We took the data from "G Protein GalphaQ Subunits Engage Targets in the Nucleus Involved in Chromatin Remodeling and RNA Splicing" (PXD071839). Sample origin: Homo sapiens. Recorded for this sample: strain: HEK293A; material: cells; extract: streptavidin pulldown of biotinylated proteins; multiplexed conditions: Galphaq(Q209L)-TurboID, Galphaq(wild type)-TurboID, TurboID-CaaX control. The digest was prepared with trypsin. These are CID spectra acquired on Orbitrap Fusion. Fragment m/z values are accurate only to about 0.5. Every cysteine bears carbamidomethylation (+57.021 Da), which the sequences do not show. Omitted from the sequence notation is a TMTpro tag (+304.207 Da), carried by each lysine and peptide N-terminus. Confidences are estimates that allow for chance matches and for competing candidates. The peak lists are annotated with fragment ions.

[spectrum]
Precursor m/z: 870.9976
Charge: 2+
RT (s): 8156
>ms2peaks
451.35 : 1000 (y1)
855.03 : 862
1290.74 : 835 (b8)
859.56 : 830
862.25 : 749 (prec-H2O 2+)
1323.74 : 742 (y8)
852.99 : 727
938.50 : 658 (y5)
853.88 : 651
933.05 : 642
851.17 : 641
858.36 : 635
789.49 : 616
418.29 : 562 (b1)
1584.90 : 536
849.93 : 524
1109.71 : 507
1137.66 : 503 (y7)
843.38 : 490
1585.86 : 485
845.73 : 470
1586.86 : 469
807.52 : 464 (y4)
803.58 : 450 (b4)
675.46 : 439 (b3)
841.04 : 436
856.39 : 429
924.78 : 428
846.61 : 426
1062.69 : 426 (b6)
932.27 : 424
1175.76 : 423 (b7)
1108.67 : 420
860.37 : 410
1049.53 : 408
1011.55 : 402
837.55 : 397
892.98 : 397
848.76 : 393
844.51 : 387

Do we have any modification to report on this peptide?
No.

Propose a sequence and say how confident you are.
LWAQMQIDK
Est. probability: 0.99

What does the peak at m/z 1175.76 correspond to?
At m/z 1175.76: b7, corresponding to the first 7 residues (LWAQMQI), charge 1+.